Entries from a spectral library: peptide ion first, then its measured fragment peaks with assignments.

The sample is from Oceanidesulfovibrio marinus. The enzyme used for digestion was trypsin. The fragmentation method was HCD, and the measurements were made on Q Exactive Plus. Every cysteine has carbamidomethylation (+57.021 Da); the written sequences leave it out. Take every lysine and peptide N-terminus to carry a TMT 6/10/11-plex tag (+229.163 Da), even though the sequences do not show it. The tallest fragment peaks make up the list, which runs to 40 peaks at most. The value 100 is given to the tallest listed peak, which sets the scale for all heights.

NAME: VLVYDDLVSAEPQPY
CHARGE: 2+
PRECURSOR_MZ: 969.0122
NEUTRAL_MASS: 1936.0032
m/e       height    ion
101.071   1         Q immonium
115.087   6
136.075   1         Y immonium
159.076   2         internal SA
182.081   4         y1
198.123   6         internal PQ-CO
209.092   3
226.118   57        internal PQ
230.170   3         tag ion
233.128   1
279.133   100       y2
288.118   2         internal SAE
301.243   1         a1
329.238   4         b1
337.150   3         internal EPQ-H2O
355.160   1         internal EPQ
376.274   1
389.181   2         y3-H2O
390.162   1         y3-NH3
394.124   1         internal YDD
442.322   6         b2
487.217   3         y4-NH3
504.244   11        y4
524.299   3
541.390   10        b3
573.833   1
608.342   1
704.453   4         b4
819.480   6         b5
856.387   1
934.507   16        b6
1047.591  14        b7
1146.659  13        b8
1215.679  3         b9-H2O
1233.691  5         b9
1286.718  5         b10-H2O
1304.727  2         b10
1405.775  1         a11
1433.770  12        b11
1658.884  1         b13
How sure: high